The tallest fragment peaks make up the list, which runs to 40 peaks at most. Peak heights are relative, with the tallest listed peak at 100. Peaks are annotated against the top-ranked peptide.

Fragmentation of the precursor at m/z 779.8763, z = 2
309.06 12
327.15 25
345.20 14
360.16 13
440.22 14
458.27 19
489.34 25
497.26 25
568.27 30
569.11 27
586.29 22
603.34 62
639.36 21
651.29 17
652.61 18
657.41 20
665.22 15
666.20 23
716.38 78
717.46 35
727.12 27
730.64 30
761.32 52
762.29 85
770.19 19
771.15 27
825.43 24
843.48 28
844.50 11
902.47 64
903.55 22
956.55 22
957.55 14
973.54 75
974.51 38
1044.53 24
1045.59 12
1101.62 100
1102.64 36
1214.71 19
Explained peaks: 1101.62 [y10] | 716.38 [y6] | 973.54 [y8] | 902.47 [y7] | 603.34 [y5] | 974.51 [y8 13C] | 1102.64 [y10 13C] | 717.46 [y6 13C] | 568.27 [b6-18] | 843.48 [b8] | 771.15 [precursor-18^2] | 497.26 [b5-18] | 327.15 [b3-18] | 489.34 [y4] | 1044.53 [y9] | 825.43 [b8-18] | 903.55 [y7 13C] | 586.29 [b6 or y5-17] | 956.55 [b9] | 639.36 [b7-18] | 657.41 [b7] | 1214.71 [y11] | 458.27 [b4] | 345.20 [b3] | 957.55 [b9 13C] | 440.22 [b4-18] | 360.16 [y3] | 1045.59 [y9 13C] | 844.50 [b8 13C]
Proposed peptides:
#1 ESQIGAAE[Carbamidomethyl]LNENAR - highly likely
Molecular formula: C62H103N21O26 | Monoisotopic mass: 1557.7383 Da | Error: -0.2 ppm | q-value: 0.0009 | Protein's organism: Saccharomyces cerevisiae | Precursor neutral mass: 1557.738 Da | Residues the ladder does not order: E1-Q3, N12-R14

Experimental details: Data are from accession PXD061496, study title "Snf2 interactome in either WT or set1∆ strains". The specimen is from Saccharomyces cerevisiae. The sample: material: Snf2-GFP affinity purification; extract: GFP nanobody pull-down, in-gel trypsin digest. The digestion used trypsin. The data come from Orbitrap Fusion. Fragment tolerance: 0.5 m/z.